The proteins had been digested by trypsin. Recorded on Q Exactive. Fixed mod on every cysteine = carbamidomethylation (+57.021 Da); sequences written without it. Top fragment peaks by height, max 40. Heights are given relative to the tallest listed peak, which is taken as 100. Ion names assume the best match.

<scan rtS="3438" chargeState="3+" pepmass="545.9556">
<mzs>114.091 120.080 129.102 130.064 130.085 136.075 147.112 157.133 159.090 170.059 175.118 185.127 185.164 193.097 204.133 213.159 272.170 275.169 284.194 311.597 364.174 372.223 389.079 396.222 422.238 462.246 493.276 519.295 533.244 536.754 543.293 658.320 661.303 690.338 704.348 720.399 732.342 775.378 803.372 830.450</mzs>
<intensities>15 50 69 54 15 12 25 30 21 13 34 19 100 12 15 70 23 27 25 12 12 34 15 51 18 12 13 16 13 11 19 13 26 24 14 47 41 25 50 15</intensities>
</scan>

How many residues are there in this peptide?
18 residues in total.

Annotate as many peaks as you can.
immonium F at 120.080, y1-H2O at 129.102, y1-NH3 at 130.085, y1 at 147.112, y3 at 275.169, y4 at 422.238, y5 at 493.276, b5 at 533.244, b7 at 661.303, a8 at 704.348, y8 at 720.399, b8 at 732.342, a9 at 775.378, b9 at 803.372

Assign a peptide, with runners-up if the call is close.
FRGGDGAAAIGGIAFGAK (confident)

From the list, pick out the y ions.
y1, y3, y4, y5 and y8.